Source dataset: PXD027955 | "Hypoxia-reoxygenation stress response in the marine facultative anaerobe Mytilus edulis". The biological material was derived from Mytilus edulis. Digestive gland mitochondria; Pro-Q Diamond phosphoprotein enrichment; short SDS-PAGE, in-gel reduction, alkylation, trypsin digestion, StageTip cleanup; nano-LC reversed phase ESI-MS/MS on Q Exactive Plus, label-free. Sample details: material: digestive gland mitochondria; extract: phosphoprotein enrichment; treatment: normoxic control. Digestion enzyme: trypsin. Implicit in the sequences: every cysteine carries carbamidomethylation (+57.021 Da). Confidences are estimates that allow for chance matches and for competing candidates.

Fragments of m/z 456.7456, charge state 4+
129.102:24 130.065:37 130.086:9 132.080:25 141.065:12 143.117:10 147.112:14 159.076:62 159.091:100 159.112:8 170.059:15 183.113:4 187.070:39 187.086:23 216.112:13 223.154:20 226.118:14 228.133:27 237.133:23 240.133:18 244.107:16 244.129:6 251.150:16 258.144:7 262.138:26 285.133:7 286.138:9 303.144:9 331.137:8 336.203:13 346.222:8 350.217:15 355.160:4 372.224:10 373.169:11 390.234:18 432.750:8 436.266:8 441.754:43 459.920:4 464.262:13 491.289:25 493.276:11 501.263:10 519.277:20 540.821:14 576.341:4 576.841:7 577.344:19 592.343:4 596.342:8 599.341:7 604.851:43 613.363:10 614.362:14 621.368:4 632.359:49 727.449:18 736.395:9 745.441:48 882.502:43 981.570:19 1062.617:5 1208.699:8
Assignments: 129.102 -> y1-H2O | 130.086 -> y1-NH3 | 147.112 -> y1 | 159.076 -> a2 | 159.091 -> imm(W) | 187.070 -> b2 | 216.112 -> internal GW-CO | 223.154 -> internal HI-CO | 228.133 -> internal GAV | 237.133 -> internal VH | 244.107 -> internal GW | 244.129 -> y2-H2O | 251.150 -> internal HI | 258.144 -> a3 | 262.138 -> y2 | 286.138 -> b3 | 331.137 -> internal SGW | 336.203 -> internal VVH | 350.217 -> internal VHI | 355.160 -> b4-H2O | 372.224 -> y3-H2O | 373.169 -> b4 | 390.234 -> y3 | 432.750 -> y7-H2O++ | 441.754 -> y7++ | 491.289 -> y8++ | 493.276 -> internal HIIE | 501.263 -> y4-H2O | 519.277 -> y4 | 540.821 -> y9++ | 576.341 -> y10++ | 596.342 -> y11-NH3++ | 604.851 -> y11++ | 632.359 -> y5 | 745.441 -> y6 | 882.502 -> y7 | 981.570 -> y8 | 1062.617 -> y9-H2O | 1208.699 -> y11
Candidate: DAVSGWGAVVHIIEKDK
Conf.: confident, 99%
Precursor mass error: -2.4 ppm
Intensity explained: 73%
Backbone bonds with an ion: 14 of 16
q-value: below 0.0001
Protein's organism: Mytilus edulis
Residues the ladder does not order: D1-A2, G5-W6